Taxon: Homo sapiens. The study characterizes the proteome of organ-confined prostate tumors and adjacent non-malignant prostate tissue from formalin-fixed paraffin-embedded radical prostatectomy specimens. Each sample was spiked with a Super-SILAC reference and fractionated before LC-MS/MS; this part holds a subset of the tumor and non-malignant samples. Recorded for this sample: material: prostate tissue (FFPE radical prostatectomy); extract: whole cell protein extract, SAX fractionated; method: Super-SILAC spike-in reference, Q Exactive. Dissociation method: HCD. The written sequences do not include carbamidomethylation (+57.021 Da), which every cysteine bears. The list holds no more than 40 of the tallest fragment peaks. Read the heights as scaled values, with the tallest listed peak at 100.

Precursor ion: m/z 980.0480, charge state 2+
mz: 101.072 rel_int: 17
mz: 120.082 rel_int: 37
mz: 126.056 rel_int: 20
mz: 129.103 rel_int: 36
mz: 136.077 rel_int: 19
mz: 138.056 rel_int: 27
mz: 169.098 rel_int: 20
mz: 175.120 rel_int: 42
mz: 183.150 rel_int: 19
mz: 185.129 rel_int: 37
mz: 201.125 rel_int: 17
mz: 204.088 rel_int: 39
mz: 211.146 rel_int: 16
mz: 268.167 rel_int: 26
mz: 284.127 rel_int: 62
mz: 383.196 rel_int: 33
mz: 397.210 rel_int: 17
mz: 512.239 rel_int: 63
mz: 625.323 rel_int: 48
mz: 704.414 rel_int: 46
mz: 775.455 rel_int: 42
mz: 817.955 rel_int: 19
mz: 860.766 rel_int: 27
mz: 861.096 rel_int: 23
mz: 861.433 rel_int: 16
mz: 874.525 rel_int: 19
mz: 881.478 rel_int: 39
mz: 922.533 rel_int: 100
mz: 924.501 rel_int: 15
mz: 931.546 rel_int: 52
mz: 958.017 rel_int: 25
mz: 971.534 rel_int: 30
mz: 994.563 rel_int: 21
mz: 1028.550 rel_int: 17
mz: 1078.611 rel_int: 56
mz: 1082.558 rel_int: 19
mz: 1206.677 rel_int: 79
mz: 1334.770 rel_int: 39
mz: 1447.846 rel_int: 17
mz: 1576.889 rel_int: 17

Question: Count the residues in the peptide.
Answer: 18 residues.

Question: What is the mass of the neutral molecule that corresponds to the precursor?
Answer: 1958.081 Da, the result of (m/z minus 1.00728) times 2.

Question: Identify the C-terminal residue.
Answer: Arginine, R.

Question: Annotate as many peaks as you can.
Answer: 101.072 (Imm-Q) | 120.082 (Imm-F) | 169.098 (internal PA) | 175.120 (y1) | 185.129 (internal IA) | 268.167 (internal PAV) | 284.127 (b3) | 383.196 (b4) | 397.210 (internal PAVE) | 512.239 (b5) | 625.323 (b6) | 704.414 (y6) | 775.455 (y7) | 874.525 (y8) | 881.478 (b8) | 922.533 (y17^2+) | 931.546 (y9) | 971.534 (prec-17^2+) | 1028.550 (b9) | 1078.611 (y10) | 1206.677 (y11) | 1334.770 (y12) | 1447.846 (y13) | 1576.889 (y14)

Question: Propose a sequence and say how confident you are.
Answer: DPAVELKQFGVAPFTIAR
Reliability: 99%
Alternative assignments: none in contention

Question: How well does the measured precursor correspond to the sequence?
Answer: The calculated value is m/z 980.0386, and the resulting error is +9.6 ppm.